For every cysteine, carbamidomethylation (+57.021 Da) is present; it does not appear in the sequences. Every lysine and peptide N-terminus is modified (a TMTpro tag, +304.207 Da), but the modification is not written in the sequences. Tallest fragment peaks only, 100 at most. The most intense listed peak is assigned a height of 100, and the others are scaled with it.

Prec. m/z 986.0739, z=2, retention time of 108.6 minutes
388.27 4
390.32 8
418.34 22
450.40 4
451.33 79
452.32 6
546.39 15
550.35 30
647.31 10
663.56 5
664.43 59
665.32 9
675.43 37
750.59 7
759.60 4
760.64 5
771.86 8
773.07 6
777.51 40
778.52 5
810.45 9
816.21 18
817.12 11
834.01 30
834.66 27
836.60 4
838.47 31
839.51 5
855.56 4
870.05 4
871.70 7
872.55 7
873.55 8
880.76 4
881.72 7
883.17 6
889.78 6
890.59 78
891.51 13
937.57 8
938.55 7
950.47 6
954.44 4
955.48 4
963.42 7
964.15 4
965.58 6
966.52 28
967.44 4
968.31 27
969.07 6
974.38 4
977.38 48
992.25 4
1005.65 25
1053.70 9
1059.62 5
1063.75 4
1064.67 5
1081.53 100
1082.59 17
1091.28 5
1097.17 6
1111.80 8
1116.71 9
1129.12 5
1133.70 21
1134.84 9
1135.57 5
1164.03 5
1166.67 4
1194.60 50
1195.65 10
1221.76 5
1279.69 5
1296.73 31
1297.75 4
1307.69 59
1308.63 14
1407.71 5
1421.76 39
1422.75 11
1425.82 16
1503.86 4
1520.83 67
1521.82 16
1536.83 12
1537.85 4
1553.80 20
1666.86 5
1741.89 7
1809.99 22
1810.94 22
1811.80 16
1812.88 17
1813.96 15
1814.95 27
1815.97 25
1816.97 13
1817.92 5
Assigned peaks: 390.32 a1, 418.34 b1, 451.33 y1, 452.32 y1+i, 546.39 b2, 550.35 y2, 647.31 a3 or y3-NH3, 664.43 y3, 665.32 y3+i, 675.43 b3, 759.60 y4-H2O, 777.51 y4, 778.52 y4+i, 810.45 a4, 838.47 b4, 839.51 b4+i, 873.55 y5-NH3, 890.59 y5, 891.51 y5+i, 966.52 b5, 967.44 b5+i, 977.38 precursor-H2O²⁺, 1005.65 y6, 1064.67 b6-NH3, 1081.53 b6, 1082.59 b6+i, 1116.71 y7-NH3, 1133.70 y7, 1134.84 y7+i, 1166.67 a7, 1194.60 b7, 1195.65 b7+i, 1296.73 y8, 1297.75 y8+i, 1307.69 b8, 1308.63 b8+i, 1407.71 y9-H2O, 1421.76 b9, 1422.75 b9+i, 1425.82 y9, 1503.86 b10-NH3, 1520.83 b10, 1521.82 b10+i, 1536.83 y10-NH3, 1537.85 y10-NH3+i, 1553.80 y10
Hits:
- LQEYQDLLNVK 99%
Mods: only the fixed ones
Theoretical neutral mass: 1970.1334 Da
Precursor mass error: -0.1 ppm
Matched intensity: 69%
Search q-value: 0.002
Protein match: Glial fibrillary acidic protein (Gfap, P47819)
Neutral mass: 1970.133 Da
Residues whose order the peaks leave open: none

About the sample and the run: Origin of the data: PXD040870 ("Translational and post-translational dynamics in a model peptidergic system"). organism=Rattus norvegicus. Recorded for this sample: strain: Sprague Dawley; material: supraoptic nucleus (neuronal cell bodies); group: treatments mixed within TMT plex: control and 48 h water deprivation; fraction: 12. The proteins had been digested by trypsin. Instrument: Orbitrap Fusion Lumos; fragmentation: CID. Fragment masses are of low resolution, good to about 0.5 m/z.